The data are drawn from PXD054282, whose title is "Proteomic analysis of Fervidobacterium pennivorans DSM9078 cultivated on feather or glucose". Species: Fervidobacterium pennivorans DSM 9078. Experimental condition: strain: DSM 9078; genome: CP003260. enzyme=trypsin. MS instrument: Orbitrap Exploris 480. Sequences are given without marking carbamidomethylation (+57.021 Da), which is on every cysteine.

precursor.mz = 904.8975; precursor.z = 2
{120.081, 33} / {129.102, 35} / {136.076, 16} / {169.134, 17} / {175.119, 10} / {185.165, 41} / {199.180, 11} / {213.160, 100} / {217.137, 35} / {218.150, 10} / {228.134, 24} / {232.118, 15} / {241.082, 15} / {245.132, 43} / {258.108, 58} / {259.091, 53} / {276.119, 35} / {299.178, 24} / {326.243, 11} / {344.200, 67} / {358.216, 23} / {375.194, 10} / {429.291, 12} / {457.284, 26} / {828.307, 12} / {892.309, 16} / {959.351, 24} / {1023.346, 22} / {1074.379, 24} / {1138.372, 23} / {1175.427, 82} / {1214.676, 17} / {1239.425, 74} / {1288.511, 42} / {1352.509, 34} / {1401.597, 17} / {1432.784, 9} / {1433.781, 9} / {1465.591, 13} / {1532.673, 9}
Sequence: VLMLITDMCSM(+15.99)YCR, 95%
PTMs: oxidation on M11
Elemental formula: C74H125N19O23S5
Matched intensity: 59%
Cleavages seen: 8 of 13
Protein match: L-lysine 2,3-aminomutase (Ferpe_0541, H9UAY6)
Position in protein: 119-132
Taxon: Fervidobacterium pennivorans
Precursor neutral mass: 1807.780 Da
Peaks accounted for: 175.119 is y1; 892.309 is y6; 1023.346 is y7; 1138.372 is y8; 1239.425 is y9; 1352.509 is y10; 1465.591 is y11; 213.160 is b2; 344.200 is b3; 457.284 is b4; 828.307 is y6-64; 959.351 is y7-64; 1074.379 is y8-64; 1175.427 is y9-64; 1288.511 is y10-64; 1401.597 is y11-64; 185.165 is a2; 429.291 is a4; 358.216 is int(LML); 136.076 is imm. Y